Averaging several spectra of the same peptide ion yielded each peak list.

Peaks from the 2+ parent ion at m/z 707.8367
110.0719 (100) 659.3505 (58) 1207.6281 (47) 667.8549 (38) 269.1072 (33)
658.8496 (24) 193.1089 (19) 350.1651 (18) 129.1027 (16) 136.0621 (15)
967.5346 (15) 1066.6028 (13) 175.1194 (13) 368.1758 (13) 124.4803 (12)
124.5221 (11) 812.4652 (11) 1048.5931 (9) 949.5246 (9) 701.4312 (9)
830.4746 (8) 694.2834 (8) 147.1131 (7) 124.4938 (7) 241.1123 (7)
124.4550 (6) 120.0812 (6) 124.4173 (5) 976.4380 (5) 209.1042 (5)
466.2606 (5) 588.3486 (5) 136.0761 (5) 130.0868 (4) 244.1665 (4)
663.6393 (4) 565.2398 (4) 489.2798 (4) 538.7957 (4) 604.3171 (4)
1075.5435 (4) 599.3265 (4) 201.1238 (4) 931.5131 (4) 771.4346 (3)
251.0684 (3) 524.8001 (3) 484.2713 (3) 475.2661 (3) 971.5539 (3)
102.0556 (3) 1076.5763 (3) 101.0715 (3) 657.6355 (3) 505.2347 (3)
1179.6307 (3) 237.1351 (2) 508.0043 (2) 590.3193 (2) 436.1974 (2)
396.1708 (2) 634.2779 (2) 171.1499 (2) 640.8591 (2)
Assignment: H(ph)MVHELVSNLR (prob. 0.99)
Formula: C57H96N19O19PS
Calculated mass: 1413.6588 Da
Intensity explained: 38%
Cleavages seen: 8 of 10
Protein match: Triosephosphate isomerase (tpiA, P0A858)
Protein positions: 17-27
Protein's organism: Escherichia coli
Identified fragments:
110.0719 (100)(immonium H) 659.3505 (58)(unassigned) 1207.6281 (47)(unassigned) 667.8549 (38)(unassigned) 269.1072 (33)(unassigned)
658.8496 (24)(prec-98(2+)) 193.1089 (19)(unassigned) 350.1651 (18)(unassigned) 129.1027 (16)(unassigned) 136.0621 (15)(unassigned)
967.5346 (15)(y8) 1066.6028 (13)(y9) 175.1194 (13)(y1) 368.1758 (13)(int(MVH)) 124.4803 (12)(unassigned)
124.5221 (11)(unassigned) 812.4652 (11)(y7-18) 1048.5931 (9)(y9-18) 949.5246 (9)(y8-18) 701.4312 (9)(y6)
830.4746 (8)(y7) 694.2834 (8)(unassigned) 147.1131 (7)(unassigned) 124.4938 (7)(unassigned) 241.1123 (7)(unassigned)
124.4550 (6)(unassigned) 120.0812 (6)(unassigned) 124.4173 (5)(unassigned) 976.4380 (5)(unassigned) 209.1042 (5)(unassigned)
466.2606 (5)(unassigned) 588.3486 (5)(y5) 136.0761 (5)(unassigned) 130.0868 (4)(unassigned) 244.1665 (4)(unassigned)
663.6393 (4)(unassigned) 565.2398 (4)(unassigned) 489.2798 (4)(y4) 538.7957 (4)(unassigned) 604.3171 (4)(unassigned)
1075.5435 (4)(unassigned) 599.3265 (4)(y10(2+)) 201.1238 (4)(unassigned) 931.5131 (4)(unassigned) 771.4346 (3)(unassigned)
251.0684 (3)(unassigned) 524.8001 (3)(y9-18(2+)) 484.2713 (3)(y8(2+)) 475.2661 (3)(y8-18(2+)) 971.5539 (3)(unassigned)
102.0556 (3)(immonium E) 1076.5763 (3)(unassigned) 101.0715 (3)(unassigned) 657.6355 (3)(unassigned) 505.2347 (3)(unassigned)
1179.6307 (3)(y10-18) 237.1351 (2)(unassigned) 508.0043 (2)(unassigned) 590.3193 (2)(y10-18(2+)) 436.1974 (2)(unassigned)
396.1708 (2)(unassigned) 634.2779 (2)(unassigned) 171.1499 (2)(unassigned) 640.8591 (2)(unassigned)

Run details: The sample comes from Escherichia coli. MS2 fragmentation method: HCD.